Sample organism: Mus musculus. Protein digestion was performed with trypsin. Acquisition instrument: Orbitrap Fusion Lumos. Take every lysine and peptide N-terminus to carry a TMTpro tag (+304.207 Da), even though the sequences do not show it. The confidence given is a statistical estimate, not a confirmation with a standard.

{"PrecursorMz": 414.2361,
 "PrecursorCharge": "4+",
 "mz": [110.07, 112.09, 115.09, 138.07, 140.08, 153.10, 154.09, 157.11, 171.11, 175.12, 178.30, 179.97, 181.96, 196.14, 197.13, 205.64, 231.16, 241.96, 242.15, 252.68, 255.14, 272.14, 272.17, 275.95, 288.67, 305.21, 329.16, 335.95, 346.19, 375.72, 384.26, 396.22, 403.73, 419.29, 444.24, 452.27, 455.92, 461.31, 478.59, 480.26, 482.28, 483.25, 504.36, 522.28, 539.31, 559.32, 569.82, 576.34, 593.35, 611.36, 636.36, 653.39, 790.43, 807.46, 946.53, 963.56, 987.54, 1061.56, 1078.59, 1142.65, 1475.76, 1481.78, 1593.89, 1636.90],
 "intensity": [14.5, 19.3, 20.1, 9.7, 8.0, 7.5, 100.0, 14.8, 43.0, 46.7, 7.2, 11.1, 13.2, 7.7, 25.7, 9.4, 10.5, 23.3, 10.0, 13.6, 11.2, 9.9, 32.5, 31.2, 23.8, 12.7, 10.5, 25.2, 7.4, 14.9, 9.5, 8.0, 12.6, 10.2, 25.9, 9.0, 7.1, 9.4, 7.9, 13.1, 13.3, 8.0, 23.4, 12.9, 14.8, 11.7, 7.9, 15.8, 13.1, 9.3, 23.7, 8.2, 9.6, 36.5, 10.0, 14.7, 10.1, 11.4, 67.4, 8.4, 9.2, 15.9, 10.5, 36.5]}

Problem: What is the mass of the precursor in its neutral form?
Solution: A neutral mass of 1652.915 Da follows from (m/z − 1.00728) × 4.

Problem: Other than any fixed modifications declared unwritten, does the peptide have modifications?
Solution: No.

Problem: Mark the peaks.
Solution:
immonium R-NH3: 112.09
y1-H2O: 157.11
y1: 175.12
b1++: 231.16
y2-NH3: 255.14
y2: 272.17
b2++: 288.67
intact tag: 305.21
DRG internal: 329.16
b3++: 346.19
y6++: 375.72
b5-NH3++: 444.24
b1: 461.31
y8++: 482.28
y4-NH3: 539.31
b2-NH3: 559.32
b2: 576.34
y5-NH3: 636.36
y5: 653.39
y7-NH3: 790.43
y7: 807.46
y8-NH3: 946.53
y8: 963.56
y9-NH3: 1061.56
y9: 1078.59

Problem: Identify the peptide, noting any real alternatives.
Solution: RDDRGPPQRPR
Chance of being right: 99%
Next best: none

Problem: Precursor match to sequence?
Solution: +0.6 ppm, based on a calculated m/z of 414.2359.

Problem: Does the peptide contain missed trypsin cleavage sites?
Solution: 2, C-terminal to R1 and R4.

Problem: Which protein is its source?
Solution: Eukaryotic translation initiation factor 4B (Eif4b, Q8BGD9), residues 323 to 333.

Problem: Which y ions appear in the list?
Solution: y1, y2, y5, y6, y7, y8 and y9.